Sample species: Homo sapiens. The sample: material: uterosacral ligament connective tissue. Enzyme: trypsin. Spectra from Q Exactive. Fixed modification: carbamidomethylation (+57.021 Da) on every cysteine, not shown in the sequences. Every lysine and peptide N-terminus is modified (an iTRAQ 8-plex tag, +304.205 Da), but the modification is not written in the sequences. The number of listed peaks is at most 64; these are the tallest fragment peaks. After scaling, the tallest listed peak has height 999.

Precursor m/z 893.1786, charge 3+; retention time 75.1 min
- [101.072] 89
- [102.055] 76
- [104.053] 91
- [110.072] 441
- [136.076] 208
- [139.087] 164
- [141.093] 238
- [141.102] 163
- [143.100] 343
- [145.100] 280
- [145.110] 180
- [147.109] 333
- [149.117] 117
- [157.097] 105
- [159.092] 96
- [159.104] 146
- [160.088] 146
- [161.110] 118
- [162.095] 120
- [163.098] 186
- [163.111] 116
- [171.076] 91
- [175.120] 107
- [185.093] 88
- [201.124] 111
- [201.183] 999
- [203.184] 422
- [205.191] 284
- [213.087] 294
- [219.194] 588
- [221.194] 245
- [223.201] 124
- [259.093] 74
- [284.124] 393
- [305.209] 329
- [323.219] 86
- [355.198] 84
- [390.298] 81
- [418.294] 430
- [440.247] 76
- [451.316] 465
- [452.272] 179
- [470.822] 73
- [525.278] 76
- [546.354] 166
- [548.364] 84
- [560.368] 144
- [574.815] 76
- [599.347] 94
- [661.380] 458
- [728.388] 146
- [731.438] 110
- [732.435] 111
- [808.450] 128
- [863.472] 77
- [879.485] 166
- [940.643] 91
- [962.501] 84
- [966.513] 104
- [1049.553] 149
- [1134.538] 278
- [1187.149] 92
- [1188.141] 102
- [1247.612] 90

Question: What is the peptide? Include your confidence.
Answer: LQDFASTVEALEEGKK, probability 99%

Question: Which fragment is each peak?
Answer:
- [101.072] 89 immonium Q
- [102.055] 76 immonium E
- [104.053] 91 none
- [110.072] 441 none
- [136.076] 208 none
- [139.087] 164 none
- [141.093] 238 none
- [141.102] 163 none
- [143.100] 343 none
- [145.100] 280 none
- [145.110] 180 none
- [147.109] 333 none
- [149.117] 117 none
- [157.097] 105 none
- [159.092] 96 none
- [159.104] 146 none
- [160.088] 146 none
- [161.110] 118 none
- [162.095] 120 none
- [163.098] 186 none
- [163.111] 116 none
- [171.076] 91 none
- [175.120] 107 none
- [185.093] 88 none
- [201.124] 111 none
- [201.183] 999 none
- [203.184] 422 none
- [205.191] 284 none
- [213.087] 294 none
- [219.194] 588 none
- [221.194] 245 none
- [223.201] 124 none
- [259.093] 74 none
- [284.124] 393 none
- [305.209] 329 intact tag
- [323.219] 86 none
- [355.198] 84 none
- [390.298] 81 a1
- [418.294] 430 b1
- [440.247] 76 none
- [451.316] 465 y1
- [452.272] 179 none
- [470.822] 73 y3++
- [525.278] 76 none
- [546.354] 166 b2
- [548.364] 84 none
- [560.368] 144 none
- [574.815] 76 none
- [599.347] 94 none
- [661.380] 458 b3
- [728.388] 146 none
- [731.438] 110 none
- [732.435] 111 none
- [808.450] 128 b4
- [863.472] 77 none
- [879.485] 166 b5
- [940.643] 91 y3
- [962.501] 84 none
- [966.513] 104 b6
- [1049.553] 149 b7-H2O
- [1134.538] 278 none
- [1187.149] 92 none
- [1188.141] 102 none
- [1247.612] 90 none

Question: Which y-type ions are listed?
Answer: y1 and y3.

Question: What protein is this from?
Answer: Myosin-11 (MYH11, P35749), residues 1380 to 1395.

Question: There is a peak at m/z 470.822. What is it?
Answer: Assignment for m/z 470.822: y3++, i.e. the last 3 residues (GKK), charge 2+.